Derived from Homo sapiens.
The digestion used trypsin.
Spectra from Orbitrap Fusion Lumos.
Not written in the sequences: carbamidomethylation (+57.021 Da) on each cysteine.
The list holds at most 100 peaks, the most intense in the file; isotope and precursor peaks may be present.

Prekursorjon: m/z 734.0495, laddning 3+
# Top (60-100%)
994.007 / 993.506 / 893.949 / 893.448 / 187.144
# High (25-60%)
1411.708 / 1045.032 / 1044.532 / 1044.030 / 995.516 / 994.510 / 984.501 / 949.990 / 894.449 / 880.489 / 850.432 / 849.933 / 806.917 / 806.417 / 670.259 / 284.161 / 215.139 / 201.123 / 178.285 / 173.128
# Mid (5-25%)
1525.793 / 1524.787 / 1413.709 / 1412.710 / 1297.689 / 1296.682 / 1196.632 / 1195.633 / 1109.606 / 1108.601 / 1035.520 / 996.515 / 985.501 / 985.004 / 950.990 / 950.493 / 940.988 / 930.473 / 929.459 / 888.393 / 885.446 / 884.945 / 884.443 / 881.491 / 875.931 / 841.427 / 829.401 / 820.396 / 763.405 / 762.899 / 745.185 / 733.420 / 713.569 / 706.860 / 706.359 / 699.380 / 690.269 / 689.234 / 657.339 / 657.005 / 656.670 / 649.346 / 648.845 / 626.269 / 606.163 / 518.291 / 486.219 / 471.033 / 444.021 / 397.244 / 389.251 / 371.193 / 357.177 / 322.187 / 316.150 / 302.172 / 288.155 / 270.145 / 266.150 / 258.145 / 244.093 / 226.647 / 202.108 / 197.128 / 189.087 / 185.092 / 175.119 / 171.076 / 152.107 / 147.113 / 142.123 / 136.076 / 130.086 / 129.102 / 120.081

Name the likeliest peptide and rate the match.
ITSLSSSLDTSLDFSKENKK
Conf.: 0.99
Competing matches: nothing close

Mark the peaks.
- Imm-F, 120.081
- y1-H2O, 129.102
- y1-NH3, 130.086
- y1, 147.113
- int(TS-H2O), 171.076
- int(SL-CO), 173.128
- a2, 187.144
- int(TS), 189.087
- b2-H2O, 197.128
- int(SL), 201.123
- b2, 215.139
- int(EN), 244.093
- int(KE), 258.145
- int(SLS-H2O), 270.145
- b3-H2O, 284.161
- int(SLS), 288.155
- b3, 302.172
- int(SLD), 316.150
- y3, 389.251
- b4-H2O, 397.244
- y4, 518.291
- y11++, 648.845
- y11++ isotope, 649.346
- y12++, 706.359
- y12++ isotope, 706.860
- y13++, 762.899
- y13++ isotope, 763.405
- y14++, 806.417
- y14++ isotope, 806.917
- y15++, 849.933
- y15++ isotope, 850.432
- y7, 880.489
- y7 isotope, 881.491
- y16-H2O++, 884.443
- y16-H2O++ isotope, 884.945
- y16-H2O++ 2nd isotope, 885.446
- y16++, 893.448
- y16++ isotope, 893.949
- y16++ 2nd isotope, 894.449
- y17-H2O++, 940.988
- y17++, 949.990
- y17++ isotope, 950.493
- y17++ 2nd isotope, 950.990
- y18-H2O++, 984.501
- y18-H2O++ isotope, 985.004
- y18-H2O++ 2nd isotope, 985.501
- y18++, 993.506
- y18++ isotope, 994.007
- y18++ 2nd isotope, 994.510
- y19-NH3++, 1035.520
- y19++, 1044.030
- y19++ isotope, 1044.532
- y19++ 2nd isotope, 1045.032
- y9, 1108.601
- y9 isotope, 1109.606
- y10, 1195.633
- y10 isotope, 1196.632
- y11, 1296.682
- y11 isotope, 1297.689
- y12, 1411.708
- y12 isotope, 1412.710
- y12 2nd isotope, 1413.709
- y13, 1524.787
- y13 isotope, 1525.793

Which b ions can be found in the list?
b2 and b3.

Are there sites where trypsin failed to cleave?
Total missed: 2 (after K16 and K19).